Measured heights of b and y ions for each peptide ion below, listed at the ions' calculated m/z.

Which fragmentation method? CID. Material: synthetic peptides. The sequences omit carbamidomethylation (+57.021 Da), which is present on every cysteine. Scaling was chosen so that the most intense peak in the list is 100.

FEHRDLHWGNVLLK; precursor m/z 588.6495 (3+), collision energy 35
260.20 4 y2+
277.12 2 b2+
343.16 2 b5++
373.28 2 y3+
414.18 2 b3+
415.25 3 y7++
468.23 38 b7++
472.35 4 y4+
483.78 16 y8++
540.32 100 y9++
561.27 23 b8++
570.28 14 b4+
597.84 1 y10++
643.41 21 y6+
646.80 6 b10++
675.89 4 y11++
685.31 67 b5+
696.33 27 b11++
744.42 20 y12++
752.88 49 b12++
798.39 8 b6+
808.94 2 y13++
809.42 37 b13++
829.49 41 y7+
935.45 5 b7+
966.55 2 y8+

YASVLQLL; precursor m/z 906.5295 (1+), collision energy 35
322.14 1 b3+
373.24 2 y3+
421.21 5 b4+
486.33 7 y4+
534.29 5 b5+
585.40 4 y5+
662.35 30 b6+
672.43 3 y6+
775.43 100 b7+

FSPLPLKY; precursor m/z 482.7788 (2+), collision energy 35
182.08 5 y1+
235.11 22 b2+
310.18 2 y2+
365.73 100 y6++
392.24 2 b7++
409.24 2 y7++
445.24 7 b4+
520.31 20 y4+
633.40 2 y5+
655.38 3 b6+
730.45 55 y6+
783.48 7 b7+
817.48 1 y7+

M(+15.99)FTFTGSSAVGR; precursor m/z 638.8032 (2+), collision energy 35
232.14 19 y2+
288.66 4 y6++
295.11 53 b2+
331.21 15 y3+
396.16 27 b3+
402.25 31 y4+
441.23 6 y9++
489.28 26 y5+
491.75 9 y10++
543.23 14 b4+
565.29 7 y11++
576.31 23 y6+
633.33 31 y7+
644.27 2 b5+
701.30 19 b6+
734.38 84 y8+
788.33 15 b7+
875.36 6 b8+
881.45 100 y9+
946.40 7 b9+
982.50 73 y10+
1045.47 17 b10+
1102.49 11 b11+
1129.56 2 y11+

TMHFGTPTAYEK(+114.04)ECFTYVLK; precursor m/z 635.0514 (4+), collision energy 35
233.10 4 b2+
259.12 1 b4++
260.20 7 y2+
261.67 2 y4++
287.63 2 b5++
312.19 3 y5++
338.15 4 b6++
359.27 6 y3+
370.15 11 b3+
385.73 6 y6++
386.68 9 b7++
434.56 2 y9+++
437.20 17 b8++
465.74 16 y7++
472.72 22 b9++
477.57 3 y10+++
493.56 3 b12+++
517.22 8 b4+
522.33 21 y4+
530.26 26 y8++
531.93 20 y11+++
536.58 13 b13+++
554.25 22 b10++
555.60 9 y12+++
574.24 10 b5+
589.29 11 y13+++
589.92 18 b14+++
618.77 28 b11++
621.64 100 y14+++
623.38 48 y5+
638.94 2 b15+++
651.33 25 y9++
655.32 4 y15+++
672.63 9 b16+++
674.33 6 y16+++
675.29 45 b6+
715.85 29 y10++
723.35 6 y17+++
726.98 7 b17+++
739.84 10 b12++
760.00 7 b18+++
769.04 10 y18+++
770.44 31 y6+
772.34 12 b7+
797.38 97 y11++
804.36 13 b13++
812.72 7 y19+++
832.90 45 y12++
873.39 11 b8+
883.43 16 y13++
884.38 20 b14++
930.48 16 y7+
931.95 12 y14++
944.43 7 b9+
957.91 2 b15++
1008.43 3 b16++
1010.99 1 y16++
1059.52 6 y8+
1139.50 1 b18++

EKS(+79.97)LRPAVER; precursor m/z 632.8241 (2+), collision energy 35
258.14 8 b2+
286.16 2 y5++
304.16 10 y2+
347.67 7 b5++
364.21 19 y6++
396.19 3 b6++
403.23 13 y3+
420.76 64 y7++
425.14 2 b3+
481.25 5 b8++
504.26 100 y8++
538.23 46 b4+
568.30 66 y9++
571.32 91 y5+
694.33 17 b5+
727.42 20 y6+
791.38 5 b6+
840.51 14 y7+
961.49 13 b8+
1007.50 4 y8+
1090.53 4 b9+
1135.60 2 y9+

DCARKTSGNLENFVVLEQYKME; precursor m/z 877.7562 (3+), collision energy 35
276.06 1 b2+
279.10 6 y2+
347.10 1 b3+
366.68 1 b6++
407.20 9 y3+
470.73 3 y7++
495.72 4 b9++
503.20 4 b4+
520.26 1 y8++
552.27 3 b10++
570.26 15 y4+
616.79 12 b11++
631.30 10 b5+
643.33 4 y10++
673.81 13 b12++
698.32 28 y5+
700.35 10 y11++
732.35 12 b6+
747.34 39 b13++
764.87 10 y12++
796.88 30 b14++
819.38 51 b7+
821.41 10 y13++
827.36 39 y6+
846.41 75 b15++
902.95 24 b16++
940.44 42 y7+
950.46 1 y16++
967.48 40 b17++
990.44 6 b9+
1000.99 4 y17++
1031.50 46 b18++
1039.51 54 y8+
1065.03 9 y18++
1103.53 10 b10+
1113.04 70 b19++
1138.58 27 y9+
1143.08 4 y19++
1177.08 100 b20++
1178.60 58 y20++
1232.57 7 b11+
1242.60 24 b21++
1258.62 3 y21++
1285.65 10 y10+
1346.61 4 b12+
1399.69 9 y11+
1493.68 3 b13+
1528.74 3 y12+
1592.75 1 b14+
1691.82 1 b15+